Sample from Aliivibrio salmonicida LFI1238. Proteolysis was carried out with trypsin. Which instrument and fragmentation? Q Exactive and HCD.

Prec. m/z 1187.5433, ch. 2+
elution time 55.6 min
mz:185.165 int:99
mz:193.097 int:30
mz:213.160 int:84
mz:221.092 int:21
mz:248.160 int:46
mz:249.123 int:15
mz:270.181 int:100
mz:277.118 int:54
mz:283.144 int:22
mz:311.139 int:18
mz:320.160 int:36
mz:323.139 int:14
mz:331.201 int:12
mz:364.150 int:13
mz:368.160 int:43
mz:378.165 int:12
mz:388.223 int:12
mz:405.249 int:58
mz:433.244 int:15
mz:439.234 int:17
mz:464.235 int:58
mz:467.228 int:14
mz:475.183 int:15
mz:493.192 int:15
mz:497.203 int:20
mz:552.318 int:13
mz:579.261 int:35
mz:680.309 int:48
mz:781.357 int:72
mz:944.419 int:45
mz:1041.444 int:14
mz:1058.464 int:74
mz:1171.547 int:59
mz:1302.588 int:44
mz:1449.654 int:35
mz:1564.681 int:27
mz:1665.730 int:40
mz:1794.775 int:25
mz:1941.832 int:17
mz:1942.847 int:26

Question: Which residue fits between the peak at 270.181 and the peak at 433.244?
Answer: Here the gap is 163.063, a match for tyrosine (Y) with its residue mass of 163.063.

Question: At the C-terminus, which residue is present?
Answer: That is lysine (K).

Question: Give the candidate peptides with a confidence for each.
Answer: IVGYFETDFMLNYTTDSETK [firm, 99%]

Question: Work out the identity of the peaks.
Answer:
185.165 a2
193.097 internal GY-CO
213.160 b2
221.092 internal GY
248.160 y2
249.123 internal FE-CO
270.181 b3
277.118 internal FE
283.144 internal YF-CO
311.139 internal YF
320.160 internal VGY
364.150 internal TDF
368.160 internal GYF
378.165 internal FET
405.249 a4
433.244 b4
464.235 y4
467.228 internal VGYF
493.192 internal FETD
497.203 internal GYFE
579.261 y5
680.309 y6
781.357 y7
944.419 y8
1041.444 y9-NH3
1058.464 y9
1171.547 y10
1302.588 y11
1449.654 y12
1564.681 y13
1665.730 y14
1794.775 y15
1941.832 y16
1942.847 y16+i

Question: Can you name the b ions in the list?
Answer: b2, b3 and b4.